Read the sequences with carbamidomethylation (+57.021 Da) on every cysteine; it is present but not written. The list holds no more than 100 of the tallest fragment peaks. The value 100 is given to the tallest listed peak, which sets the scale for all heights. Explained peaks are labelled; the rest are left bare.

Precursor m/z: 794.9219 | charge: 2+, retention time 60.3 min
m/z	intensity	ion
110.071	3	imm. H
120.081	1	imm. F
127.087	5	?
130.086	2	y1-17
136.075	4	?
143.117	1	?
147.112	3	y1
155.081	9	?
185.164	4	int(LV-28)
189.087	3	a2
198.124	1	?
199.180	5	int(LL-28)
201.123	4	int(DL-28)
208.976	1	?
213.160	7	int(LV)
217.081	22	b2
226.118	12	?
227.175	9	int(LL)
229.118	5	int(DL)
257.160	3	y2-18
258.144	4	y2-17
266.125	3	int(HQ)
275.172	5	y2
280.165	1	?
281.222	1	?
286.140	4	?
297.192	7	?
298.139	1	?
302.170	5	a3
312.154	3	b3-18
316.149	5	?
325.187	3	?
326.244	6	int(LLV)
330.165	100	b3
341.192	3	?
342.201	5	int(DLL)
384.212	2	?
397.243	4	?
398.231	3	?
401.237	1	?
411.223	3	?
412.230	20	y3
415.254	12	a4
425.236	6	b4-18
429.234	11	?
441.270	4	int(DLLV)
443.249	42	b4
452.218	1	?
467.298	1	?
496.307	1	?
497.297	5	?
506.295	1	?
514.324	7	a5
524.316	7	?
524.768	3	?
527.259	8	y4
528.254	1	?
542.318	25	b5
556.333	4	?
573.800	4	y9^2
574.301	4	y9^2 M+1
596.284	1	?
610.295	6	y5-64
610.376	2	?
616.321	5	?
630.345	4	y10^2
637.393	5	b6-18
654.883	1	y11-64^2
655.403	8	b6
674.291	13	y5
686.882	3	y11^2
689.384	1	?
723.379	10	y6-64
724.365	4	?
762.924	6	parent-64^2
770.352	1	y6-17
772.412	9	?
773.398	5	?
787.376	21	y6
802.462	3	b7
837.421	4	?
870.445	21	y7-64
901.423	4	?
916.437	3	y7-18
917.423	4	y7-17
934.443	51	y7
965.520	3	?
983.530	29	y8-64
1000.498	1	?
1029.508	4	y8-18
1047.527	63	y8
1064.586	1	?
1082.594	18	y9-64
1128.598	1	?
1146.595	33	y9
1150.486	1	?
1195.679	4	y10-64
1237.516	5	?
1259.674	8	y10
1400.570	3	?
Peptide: TDLLVLFLM[Oxidation]DHQK - high, 99%
Formula: C72H117N17O21S | Calculated monoisotopic mass: 1587.8331 Da | From protein: DEP domain-containing protein 7 (DEPDC7, Q96QD5) | Location: 405-417 | Neutral mass: 1587.829 Da | Order taken from the database: T1-D2

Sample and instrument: Sample source (organism): Homo sapiens. Digestion was done with trypsin. Fragmentation = HCD.